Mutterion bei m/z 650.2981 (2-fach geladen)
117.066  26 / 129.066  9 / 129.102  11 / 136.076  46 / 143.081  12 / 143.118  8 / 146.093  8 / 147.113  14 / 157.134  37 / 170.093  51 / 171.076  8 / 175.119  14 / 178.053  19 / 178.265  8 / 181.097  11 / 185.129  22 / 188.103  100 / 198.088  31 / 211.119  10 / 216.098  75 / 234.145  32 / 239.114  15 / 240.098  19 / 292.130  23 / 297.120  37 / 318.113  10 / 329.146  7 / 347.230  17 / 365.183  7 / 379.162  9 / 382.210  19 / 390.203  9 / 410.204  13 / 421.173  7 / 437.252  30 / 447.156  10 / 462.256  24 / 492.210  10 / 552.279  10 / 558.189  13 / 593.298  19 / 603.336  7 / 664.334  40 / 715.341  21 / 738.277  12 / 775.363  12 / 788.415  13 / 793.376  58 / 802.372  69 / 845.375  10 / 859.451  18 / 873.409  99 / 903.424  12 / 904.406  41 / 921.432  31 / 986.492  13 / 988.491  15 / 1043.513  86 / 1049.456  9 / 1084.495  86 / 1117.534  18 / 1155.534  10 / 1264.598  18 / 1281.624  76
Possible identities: {"(+57.02)-SAYQEAMDISK": "80%"}
Matched peaks:
117.066  a1
129.102  y1-H2O
136.076  imm(Y)
147.113  y1
188.103  a2
198.088  b2-H2O
216.098  b2
234.145  y2
292.130  int. YQ
318.113  int. AMD
329.146  int. QEA
347.230  y3
379.162  b3
421.173  int. YQE
447.156  int. EAMD
462.256  y4
492.210  int. AYQE
593.298  y5
664.334  y6
775.363  y7-H2O
793.376  y7
903.424  y8-H2O
904.406  y8-NH3
921.432  y8
1084.495  y9
1155.534  y10

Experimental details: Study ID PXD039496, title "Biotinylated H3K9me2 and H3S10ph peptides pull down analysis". The sample comes from Mus musculus. Experimental condition: strain: EGFP-SSC cell line; material: spermatogonial stem cell lysate; time: 48 h differentiation co-culture; extract: biotin-streptavidin peptide pull-down, on-bead digest. Protease: trypsin. MS used: Orbitrap Fusion Lumos. Fragment peaks have been charge-reduced to 1+ wherever their charge could be determined.